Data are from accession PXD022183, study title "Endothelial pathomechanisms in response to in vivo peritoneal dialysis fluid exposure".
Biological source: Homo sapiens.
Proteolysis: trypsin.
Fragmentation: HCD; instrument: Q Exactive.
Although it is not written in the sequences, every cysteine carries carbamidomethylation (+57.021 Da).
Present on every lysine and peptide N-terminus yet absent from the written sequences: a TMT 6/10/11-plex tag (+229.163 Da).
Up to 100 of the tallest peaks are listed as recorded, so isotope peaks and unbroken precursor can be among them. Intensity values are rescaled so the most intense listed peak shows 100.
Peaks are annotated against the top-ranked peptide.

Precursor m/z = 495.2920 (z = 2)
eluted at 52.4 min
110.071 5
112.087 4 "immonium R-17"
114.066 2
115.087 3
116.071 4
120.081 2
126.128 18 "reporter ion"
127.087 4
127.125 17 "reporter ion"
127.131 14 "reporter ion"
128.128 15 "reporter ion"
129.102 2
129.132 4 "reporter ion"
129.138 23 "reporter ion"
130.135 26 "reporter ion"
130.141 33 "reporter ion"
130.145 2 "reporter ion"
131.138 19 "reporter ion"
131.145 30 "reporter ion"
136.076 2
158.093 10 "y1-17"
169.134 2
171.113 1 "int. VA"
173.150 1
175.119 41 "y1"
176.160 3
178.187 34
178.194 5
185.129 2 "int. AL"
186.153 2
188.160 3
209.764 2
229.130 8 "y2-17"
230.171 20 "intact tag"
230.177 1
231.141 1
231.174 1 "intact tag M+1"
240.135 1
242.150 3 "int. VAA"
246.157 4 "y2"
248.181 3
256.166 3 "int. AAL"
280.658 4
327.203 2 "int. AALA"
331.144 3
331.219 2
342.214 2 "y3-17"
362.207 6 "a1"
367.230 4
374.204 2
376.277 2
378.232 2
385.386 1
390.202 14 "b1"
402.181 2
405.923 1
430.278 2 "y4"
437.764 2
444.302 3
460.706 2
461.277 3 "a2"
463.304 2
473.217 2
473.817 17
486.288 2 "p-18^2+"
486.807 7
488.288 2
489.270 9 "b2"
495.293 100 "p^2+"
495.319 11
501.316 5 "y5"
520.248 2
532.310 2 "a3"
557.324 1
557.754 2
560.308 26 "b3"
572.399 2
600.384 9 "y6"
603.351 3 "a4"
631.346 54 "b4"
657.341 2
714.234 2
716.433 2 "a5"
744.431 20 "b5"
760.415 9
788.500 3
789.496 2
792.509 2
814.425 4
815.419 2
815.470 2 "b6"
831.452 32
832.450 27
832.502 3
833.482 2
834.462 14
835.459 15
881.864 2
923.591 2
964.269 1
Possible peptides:
1) CVAALAR (0.98)
Precursor error: +0.4 ppm; Intensity explained: 67%; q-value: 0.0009; Neutral mass: 988.569 Da; Order not shown by the fragments: none